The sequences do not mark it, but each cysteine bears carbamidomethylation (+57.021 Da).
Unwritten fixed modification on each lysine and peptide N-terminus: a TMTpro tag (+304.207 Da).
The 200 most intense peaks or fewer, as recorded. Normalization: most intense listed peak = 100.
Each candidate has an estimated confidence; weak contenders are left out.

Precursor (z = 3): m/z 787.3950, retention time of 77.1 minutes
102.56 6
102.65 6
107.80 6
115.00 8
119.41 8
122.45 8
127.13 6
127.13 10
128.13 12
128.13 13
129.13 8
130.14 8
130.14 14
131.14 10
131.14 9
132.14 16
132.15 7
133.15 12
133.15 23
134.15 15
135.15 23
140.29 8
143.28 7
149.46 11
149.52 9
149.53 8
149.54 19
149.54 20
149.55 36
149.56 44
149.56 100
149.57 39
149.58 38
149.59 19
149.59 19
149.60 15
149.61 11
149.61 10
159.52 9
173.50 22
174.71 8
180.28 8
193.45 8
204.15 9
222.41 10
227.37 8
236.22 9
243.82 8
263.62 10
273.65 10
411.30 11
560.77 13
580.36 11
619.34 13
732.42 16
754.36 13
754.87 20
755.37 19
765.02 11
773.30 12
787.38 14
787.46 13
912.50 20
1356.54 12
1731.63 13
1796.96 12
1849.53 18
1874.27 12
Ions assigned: {"580.36": "y2 +EK", "912.50": "y6", "619.34": "b4", "732.42": "b5 +L", "127.13": "tag reporter", "127.13": "tag reporter", "128.13": "tag reporter", "128.13": "tag reporter", "129.13": "tag reporter", "130.14": "tag reporter", "130.14": "tag reporter", "131.14": "tag reporter", "131.14": "tag reporter", "132.14": "tag reporter", "132.15": "tag reporter", "133.15": "tag reporter", "133.15": "tag reporter", "134.15": "tag reporter", "135.15": "tag reporter"}
Proposed sequence: ADAGLNNCEGAAGSTSEK
Conf.: 60%

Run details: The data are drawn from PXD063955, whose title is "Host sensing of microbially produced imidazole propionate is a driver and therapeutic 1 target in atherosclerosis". Sample origin: Mus musculus. Peptides were produced with trypsin as the protease. Instrument = Orbitrap Fusion; fragmentation = HCD.